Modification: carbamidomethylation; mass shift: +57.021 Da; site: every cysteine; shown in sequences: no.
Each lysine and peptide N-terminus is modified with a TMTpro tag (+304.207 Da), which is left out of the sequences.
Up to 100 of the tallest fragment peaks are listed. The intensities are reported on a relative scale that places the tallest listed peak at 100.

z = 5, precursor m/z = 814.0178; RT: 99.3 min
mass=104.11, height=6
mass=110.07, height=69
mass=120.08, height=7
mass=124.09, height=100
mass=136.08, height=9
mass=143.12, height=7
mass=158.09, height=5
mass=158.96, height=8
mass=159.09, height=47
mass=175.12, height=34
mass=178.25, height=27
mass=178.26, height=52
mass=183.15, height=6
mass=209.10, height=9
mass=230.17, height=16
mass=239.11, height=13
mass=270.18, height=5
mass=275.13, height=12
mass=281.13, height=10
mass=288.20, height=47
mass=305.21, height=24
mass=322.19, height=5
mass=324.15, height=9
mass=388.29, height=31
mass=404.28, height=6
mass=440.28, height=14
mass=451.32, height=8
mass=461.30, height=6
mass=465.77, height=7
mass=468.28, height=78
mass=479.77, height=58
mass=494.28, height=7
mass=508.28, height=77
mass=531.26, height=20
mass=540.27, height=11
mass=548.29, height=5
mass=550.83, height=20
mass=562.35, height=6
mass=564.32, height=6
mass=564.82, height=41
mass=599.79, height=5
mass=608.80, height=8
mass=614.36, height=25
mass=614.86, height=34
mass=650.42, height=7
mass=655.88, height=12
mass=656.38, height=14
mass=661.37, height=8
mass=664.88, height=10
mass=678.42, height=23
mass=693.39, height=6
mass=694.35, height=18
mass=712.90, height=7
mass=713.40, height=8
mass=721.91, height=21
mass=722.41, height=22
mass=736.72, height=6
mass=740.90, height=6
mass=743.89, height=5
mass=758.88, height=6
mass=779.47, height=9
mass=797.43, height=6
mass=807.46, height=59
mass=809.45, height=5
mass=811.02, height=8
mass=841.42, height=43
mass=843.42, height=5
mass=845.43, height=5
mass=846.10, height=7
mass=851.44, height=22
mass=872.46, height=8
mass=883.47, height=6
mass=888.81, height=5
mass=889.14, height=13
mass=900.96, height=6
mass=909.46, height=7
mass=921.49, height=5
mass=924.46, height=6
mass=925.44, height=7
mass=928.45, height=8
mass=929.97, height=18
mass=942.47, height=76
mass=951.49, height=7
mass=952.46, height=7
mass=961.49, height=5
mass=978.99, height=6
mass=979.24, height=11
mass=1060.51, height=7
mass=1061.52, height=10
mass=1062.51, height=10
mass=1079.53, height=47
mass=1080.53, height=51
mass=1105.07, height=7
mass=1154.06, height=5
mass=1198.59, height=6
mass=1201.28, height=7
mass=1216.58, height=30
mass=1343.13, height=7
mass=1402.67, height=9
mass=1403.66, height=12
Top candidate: YPIEHGIITNWDDMEKIWHHTFYNELR
Match probability: 99%
Modified residues: only the fixed ones
Elemental formula: C176[13C]14H275N43[15N]4O50S
Monoisotopic mass: 4065.0493 Da
Mass error: +0.8 ppm
Bonds covered: 16 of 26
Residues the ladder does not order: P2-I3, H5-I8, W11-D12, M14-I17, Y23-E25
Labelled peaks:
175.12 → y(1)
288.20 → y(2)
694.35 → y(5)
841.42 → y(6)
942.47 → y(7)
1079.53 → y(8)
540.27 → y(8) 2+
1216.58 → y(9)
608.80 → y(9) 2+
1402.67 → y(10)
736.72 → y(14) 3+
468.28 → b(1)
678.42 → b(3)
807.46 → b(4)
614.36 → b(8) 2+
664.88 → b(9) 2+
721.91 → b(10) 2+
872.46 → b(12) 2+
929.97 → b(13) 2+
888.81 → b(17) 3+
158.09 → y(1)-NH3
924.46 → y(7)-H2O
925.44 → y(7)-NH3
1061.52 → y(8)-H2O
1062.51 → y(8)-NH3
531.26 → y(8)-H2O 2+
1198.59 → y(9)-H2O
599.79 → y(9)-H2O 2+
655.88 → b(9)-H2O 2+
712.90 → b(10)-H2O 2+
440.28 → a(1)
650.42 → a(3)
239.11 → int(HT)
275.13 → int(HH)
324.15 → int(WH)
562.35 → int(EK)
693.39 → int(MEK)
110.07 → immonium H
120.08 → immonium F
136.08 → immonium Y
159.09 → immonium W
305.21 → whole tag
614.86 → b(8) 2+ isotope
656.38 → b(9)-H2O 2+ isotope
713.40 → b(10)-H2O 2+ isotope
722.41 → b(10) 2+ isotope
889.14 → b(17) 3+ isotope
1080.53 → y(8) isotope
1403.66 → y(10) isotope

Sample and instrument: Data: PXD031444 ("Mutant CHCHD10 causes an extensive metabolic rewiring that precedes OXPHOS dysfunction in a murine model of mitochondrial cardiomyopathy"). Species of origin: Mus musculus. Peptides were produced with trypsin as the protease. MS2 spectra: HCD, acquired on Orbitrap Fusion Lumos.